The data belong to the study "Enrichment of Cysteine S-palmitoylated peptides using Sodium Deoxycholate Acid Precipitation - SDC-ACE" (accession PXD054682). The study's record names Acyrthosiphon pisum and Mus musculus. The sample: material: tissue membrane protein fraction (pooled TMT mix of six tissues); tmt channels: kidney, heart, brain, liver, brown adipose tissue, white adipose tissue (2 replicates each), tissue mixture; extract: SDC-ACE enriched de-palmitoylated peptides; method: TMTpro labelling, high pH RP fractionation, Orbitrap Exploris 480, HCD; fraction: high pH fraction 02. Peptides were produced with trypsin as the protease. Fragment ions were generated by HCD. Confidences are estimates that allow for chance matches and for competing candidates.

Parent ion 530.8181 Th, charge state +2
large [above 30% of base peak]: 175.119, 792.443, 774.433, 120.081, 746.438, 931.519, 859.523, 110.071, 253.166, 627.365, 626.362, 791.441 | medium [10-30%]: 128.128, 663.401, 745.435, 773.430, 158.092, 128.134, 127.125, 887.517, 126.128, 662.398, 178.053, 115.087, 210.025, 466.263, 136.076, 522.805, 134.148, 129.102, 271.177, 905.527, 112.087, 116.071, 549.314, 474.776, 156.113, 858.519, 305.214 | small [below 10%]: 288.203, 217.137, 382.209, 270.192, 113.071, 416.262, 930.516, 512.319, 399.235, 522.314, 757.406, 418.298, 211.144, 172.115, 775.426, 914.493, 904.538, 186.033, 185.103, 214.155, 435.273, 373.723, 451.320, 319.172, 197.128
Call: LRELNFLR (confidence 99%)
PTMs: none
Elemental formula: C48H81N15O12
Mass error: +2.6 ppm
Share of listed intensity explained: 35%
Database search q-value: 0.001
From protein: Peroxisomal acyl-coenzyme A oxidase 3 (Acox3, Q9EPL9)
Protein positions: 74-81
Protein's organism: Mus musculus
Residues the ladder does not order: L1-R2
Ion assignments: 175.119 is y1, 120.081 is imm. F, 253.166 is b2-NH3, 626.362 is b5, 791.441 is y6, 745.435 is a6, 773.430 is b6, 158.092 is y1-NH3, 662.398 is y5, 271.177 is y2-NH3, 112.087 is imm. R-NH3, 549.314 is y4, 288.203 is y2, 382.209 is b3-NH3, 270.192 is b2, 930.516 is y7-NH3, 512.319 is b4, 399.235 is b3, 435.273 is y3